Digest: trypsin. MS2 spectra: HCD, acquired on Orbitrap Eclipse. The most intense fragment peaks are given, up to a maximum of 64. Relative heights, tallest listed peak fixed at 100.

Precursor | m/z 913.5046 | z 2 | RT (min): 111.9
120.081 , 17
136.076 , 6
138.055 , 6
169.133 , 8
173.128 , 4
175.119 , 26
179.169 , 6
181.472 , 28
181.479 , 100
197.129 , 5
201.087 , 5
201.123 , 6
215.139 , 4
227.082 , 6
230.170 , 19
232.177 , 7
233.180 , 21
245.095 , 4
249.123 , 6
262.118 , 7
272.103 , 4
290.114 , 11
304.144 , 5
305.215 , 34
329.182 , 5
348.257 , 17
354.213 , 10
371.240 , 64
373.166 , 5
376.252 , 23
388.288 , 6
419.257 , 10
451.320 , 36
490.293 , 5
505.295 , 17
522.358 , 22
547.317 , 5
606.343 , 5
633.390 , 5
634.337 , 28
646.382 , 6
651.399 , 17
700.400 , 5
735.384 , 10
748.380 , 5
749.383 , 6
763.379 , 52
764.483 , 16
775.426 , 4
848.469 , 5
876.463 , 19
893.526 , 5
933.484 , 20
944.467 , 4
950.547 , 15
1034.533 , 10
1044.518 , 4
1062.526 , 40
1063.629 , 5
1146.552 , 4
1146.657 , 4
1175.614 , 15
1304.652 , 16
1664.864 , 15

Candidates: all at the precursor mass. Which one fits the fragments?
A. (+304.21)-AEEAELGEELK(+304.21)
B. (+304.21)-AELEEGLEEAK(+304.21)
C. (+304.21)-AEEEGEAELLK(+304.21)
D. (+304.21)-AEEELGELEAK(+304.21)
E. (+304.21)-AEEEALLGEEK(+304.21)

D, that is, (+304.21)-AEEELGELEAK(+304.21).

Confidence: 99%
Annotation: 201.087 (int(EA)); 305.215 (intact tag); 348.257 (a(1)); 376.252 (b(1)); 451.320 (y(1)); 505.295 (b(2)); 522.358 (y(2)); 606.343 (a(3)); 633.390 (y(3)-H2O); 634.337 (b(3)); 651.399 (y(3)); 735.384 (a(4)); 763.379 (b(4)); 764.483 (y(4)); 848.469 (a(5)); 876.463 (b(5)); 893.526 (y(5)); 933.484 (b(6)); 950.547 (y(6)); 1034.533 (a(7)); 1044.518 (b(7)-H2O); 1062.526 (b(7)); 1063.629 (y(7)); 1175.614 (b(8)); 1304.652 (b(9))